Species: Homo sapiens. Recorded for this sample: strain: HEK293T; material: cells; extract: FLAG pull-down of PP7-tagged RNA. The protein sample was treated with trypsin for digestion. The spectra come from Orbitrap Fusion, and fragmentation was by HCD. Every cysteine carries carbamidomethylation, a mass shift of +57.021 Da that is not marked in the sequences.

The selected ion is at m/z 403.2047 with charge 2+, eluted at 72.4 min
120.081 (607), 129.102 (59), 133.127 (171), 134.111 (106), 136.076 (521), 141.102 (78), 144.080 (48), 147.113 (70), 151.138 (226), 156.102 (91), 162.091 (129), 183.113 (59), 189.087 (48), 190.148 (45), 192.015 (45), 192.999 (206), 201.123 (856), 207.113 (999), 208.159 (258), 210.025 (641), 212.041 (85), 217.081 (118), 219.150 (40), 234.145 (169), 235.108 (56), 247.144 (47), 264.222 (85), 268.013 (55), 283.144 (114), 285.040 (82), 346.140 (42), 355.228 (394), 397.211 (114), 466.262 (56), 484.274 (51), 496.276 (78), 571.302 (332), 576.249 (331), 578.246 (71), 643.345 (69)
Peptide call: SFSEFGK(+4.03)
Estimated confidence: 99%
Not ruled out: none
PTMs: a SILAC label on K7
Molecular formula: C37H48[2H]4N8O12
Calculated mass: 804.3956 Da
Precursor mass error: -0.9 ppm
Share of listed intensity explained: 45%
Backbone bonds with an ion: 5 of 6
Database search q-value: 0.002
From protein: Heterogeneous nuclear ribonucleoprotein R (HNRNPR, O43390)
Location: 360-366
Taxon: Homo sapiens
Observed mass: 804.395 Da
Residues the ladder does not order: S1-F2
Ions assigned: [(120.08, "immonium F"), (133.13, "y1-H2O"), (134.11, "y1-NH3"), (151.14, "y1"), (189.09, "int(SE-CO)"), (190.15, "y2-H2O"), (207.11, "a2"), (208.16, "y2"), (217.08, "int(SE)"), (235.11, "b2"), (355.23, "y3"), (466.26, "y4-H2O"), (484.27, "y4"), (571.30, "y5")]